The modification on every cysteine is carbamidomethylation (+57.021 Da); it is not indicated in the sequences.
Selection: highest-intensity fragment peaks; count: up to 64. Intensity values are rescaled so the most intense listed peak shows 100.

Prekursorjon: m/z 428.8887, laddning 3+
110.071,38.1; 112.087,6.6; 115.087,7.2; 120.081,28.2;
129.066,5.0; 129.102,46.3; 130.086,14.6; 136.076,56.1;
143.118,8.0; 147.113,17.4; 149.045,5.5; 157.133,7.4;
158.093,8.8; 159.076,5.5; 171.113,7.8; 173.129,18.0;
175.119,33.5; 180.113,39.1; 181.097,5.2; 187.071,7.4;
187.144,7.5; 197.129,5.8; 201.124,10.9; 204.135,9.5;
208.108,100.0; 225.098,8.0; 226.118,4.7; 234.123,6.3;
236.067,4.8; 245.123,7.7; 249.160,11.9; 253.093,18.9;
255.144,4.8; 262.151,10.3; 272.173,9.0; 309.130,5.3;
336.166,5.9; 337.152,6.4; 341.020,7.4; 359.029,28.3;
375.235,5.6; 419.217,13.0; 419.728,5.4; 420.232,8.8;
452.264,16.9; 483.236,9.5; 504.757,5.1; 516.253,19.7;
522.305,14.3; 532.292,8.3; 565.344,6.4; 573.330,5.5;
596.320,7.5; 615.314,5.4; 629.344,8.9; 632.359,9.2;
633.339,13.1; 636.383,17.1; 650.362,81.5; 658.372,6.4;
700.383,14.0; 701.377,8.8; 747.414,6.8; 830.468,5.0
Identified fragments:
110.071: Imm-H
112.087: Imm-R-NH3
136.076: Imm-Y
158.093: y1-NH3
175.119: y1
249.160: a2
255.144: y2-NH3
272.173: y2
309.130: internal-NGH
452.264: y4-CH4SO
504.757: y9++
565.344: y5-CH4SO
629.344: y5
636.383: y6-CH4SO
700.383: y6
830.468: y8-CH4SO
Sequence: LYNGHALPM[+15.9949]PR
Confidence in the match: almost certain, 99%
Other possibilities: nothing close
Formula: C57H89N17O15S
Theoretical neutral mass: 1283.6445 Da
Explained intensity: 26%
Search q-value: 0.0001
Source protein: Peroxidasin homolog (PXDN, Q92626)
Residues: 786-796
Species: Homo sapiens
Order not shown by the fragments: L1-Y2, N3-H5, L7-M9

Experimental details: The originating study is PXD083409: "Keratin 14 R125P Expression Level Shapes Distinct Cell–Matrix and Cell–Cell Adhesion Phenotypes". Material from Homo sapiens was analysed. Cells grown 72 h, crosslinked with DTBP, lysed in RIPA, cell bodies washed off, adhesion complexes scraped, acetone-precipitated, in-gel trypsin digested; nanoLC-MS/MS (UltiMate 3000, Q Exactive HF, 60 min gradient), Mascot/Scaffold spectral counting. Sample conditions: material: integrin adhesion complexes from keratinocytes; time: 72 h culture; extract: DTBP-crosslinked integrin adhesion complex isolation, in-gel trypsin digestion. For digestion, trypsin was used. Instrument for these spectra: Q Exactive HF.